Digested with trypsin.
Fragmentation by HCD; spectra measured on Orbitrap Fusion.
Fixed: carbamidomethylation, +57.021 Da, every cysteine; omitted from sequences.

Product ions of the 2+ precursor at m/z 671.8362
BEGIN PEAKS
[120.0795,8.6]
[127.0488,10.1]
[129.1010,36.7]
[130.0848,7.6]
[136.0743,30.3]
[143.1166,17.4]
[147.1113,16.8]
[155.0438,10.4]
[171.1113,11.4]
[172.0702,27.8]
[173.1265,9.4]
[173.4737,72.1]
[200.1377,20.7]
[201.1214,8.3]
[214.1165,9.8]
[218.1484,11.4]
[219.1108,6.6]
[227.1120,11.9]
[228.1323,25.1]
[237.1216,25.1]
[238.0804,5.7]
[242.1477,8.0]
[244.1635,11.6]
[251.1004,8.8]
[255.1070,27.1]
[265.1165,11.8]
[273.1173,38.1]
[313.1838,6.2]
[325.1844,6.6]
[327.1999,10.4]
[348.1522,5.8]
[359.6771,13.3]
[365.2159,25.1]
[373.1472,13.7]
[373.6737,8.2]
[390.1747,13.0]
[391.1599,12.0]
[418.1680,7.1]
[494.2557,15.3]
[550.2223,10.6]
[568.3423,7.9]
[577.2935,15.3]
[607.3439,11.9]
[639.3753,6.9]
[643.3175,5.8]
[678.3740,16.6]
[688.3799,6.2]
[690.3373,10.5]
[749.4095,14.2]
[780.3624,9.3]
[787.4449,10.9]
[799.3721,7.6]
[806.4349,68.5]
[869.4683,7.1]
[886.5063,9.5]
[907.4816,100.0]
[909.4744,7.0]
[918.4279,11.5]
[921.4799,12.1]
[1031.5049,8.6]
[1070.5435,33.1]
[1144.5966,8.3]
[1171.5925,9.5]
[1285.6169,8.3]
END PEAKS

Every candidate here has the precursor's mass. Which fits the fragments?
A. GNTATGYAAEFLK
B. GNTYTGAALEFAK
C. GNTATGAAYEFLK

The answer is GNTYTGAALEFAK, option B.

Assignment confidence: secure, 99%
Ions assigned:
imm(F) 120.0795
y1-H2O 129.1010
y1-NH3 130.0848
imm(Y) 136.0743
y1 147.1113
b2-NH3 155.0438
b2 172.0702
y2-H2O 200.1377
y2-NH3 201.1214
y2 218.1484
internal FA 219.1108
internal TY-CO 237.1216
b3-H2O 255.1070
internal TY 265.1165
b3 273.1173
internal GAAL 313.1838
internal EFA 348.1522
y3 365.2159
b4-H2O 418.1680
y4 494.2557
y11-H2O(2+) 577.2935
y5 607.3439
y12(2+) 643.3175
y6 678.3740
y7 749.4095
y8 806.4349
y9 907.4816
y10 1070.5435
y11 1171.5925
y12 1285.6169